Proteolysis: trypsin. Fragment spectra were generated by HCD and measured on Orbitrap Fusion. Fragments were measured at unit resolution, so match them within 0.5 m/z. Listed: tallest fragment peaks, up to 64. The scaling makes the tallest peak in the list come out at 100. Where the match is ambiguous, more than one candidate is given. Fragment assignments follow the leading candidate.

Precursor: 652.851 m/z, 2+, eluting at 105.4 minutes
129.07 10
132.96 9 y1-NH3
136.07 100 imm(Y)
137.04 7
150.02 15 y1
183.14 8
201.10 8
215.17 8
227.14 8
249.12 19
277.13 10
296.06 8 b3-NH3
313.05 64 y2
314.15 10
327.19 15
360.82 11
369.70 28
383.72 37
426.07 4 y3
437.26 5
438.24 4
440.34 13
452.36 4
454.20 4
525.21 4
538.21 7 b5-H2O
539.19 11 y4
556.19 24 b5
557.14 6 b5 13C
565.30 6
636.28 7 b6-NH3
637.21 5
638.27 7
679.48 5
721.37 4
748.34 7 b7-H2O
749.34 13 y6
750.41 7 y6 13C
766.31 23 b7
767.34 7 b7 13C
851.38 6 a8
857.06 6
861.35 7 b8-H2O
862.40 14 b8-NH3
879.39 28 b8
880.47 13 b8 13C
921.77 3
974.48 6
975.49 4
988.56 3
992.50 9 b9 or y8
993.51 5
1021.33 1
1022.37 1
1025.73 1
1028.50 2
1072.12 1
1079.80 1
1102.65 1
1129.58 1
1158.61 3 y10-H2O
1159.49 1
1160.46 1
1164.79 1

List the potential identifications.
1) QIAENPILLYM: 0.99